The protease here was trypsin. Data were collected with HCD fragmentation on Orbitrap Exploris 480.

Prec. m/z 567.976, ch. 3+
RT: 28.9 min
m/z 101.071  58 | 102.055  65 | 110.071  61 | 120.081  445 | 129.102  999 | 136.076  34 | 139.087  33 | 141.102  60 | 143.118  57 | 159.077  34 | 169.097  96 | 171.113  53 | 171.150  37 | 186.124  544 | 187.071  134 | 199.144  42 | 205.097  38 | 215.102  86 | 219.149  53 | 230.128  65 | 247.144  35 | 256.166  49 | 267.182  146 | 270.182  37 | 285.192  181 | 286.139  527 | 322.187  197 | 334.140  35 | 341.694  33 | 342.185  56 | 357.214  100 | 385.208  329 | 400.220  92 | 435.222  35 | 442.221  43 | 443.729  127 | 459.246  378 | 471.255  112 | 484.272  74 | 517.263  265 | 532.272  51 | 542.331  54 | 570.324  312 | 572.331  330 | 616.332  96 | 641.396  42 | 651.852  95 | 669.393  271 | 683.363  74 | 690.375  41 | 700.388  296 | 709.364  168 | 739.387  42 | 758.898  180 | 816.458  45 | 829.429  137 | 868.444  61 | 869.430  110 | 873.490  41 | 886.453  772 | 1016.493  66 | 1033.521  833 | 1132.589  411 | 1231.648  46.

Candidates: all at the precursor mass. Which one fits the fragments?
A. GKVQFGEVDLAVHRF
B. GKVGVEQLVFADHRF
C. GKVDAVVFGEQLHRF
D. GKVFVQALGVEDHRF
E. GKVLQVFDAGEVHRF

Choice C, GKVDAVVFGEQLHRF.

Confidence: 0.99
Fragment matches: imm. Q = 101.071, imm. E = 102.055, imm. H = 110.071, imm. F = 120.081, internal AV-CO = 143.118, internal DA-CO = 159.077, b2-NH3 = 169.097, internal AV = 171.113, internal VV-CO = 171.150, b2 = 186.124, internal DA = 187.071, internal VV = 199.144, internal FG = 205.097, internal VD = 215.102, internal VF-CO = 219.149, y3++ = 230.128, internal VF = 247.144, b3-H2O = 267.182, internal AVV = 270.182, b3 = 285.192, internal VDA = 286.139, y2 = 322.187, internal FGE = 334.140, y5-NH3++ = 342.185, internal VDAV = 385.208, b4 = 400.220, y3-NH3 = 442.221, y7++ = 443.729, y3 = 459.246, b5 = 471.255, y8++ = 517.263, a6 = 542.331, b6 = 570.324, y4 = 572.331, y10++ = 616.332, a7 = 641.396, y11++ = 651.852, b7 = 669.393, y5-NH3 = 683.363, y5 = 700.388, y12++ = 709.364, y13++ = 758.898, b8 = 816.458, y6 = 829.429, y7-H2O = 868.444, y7-NH3 = 869.430, b9 = 873.490, y7 = 886.453, y8-NH3 = 1016.493, y8 = 1033.521, y9 = 1132.589, y10 = 1231.648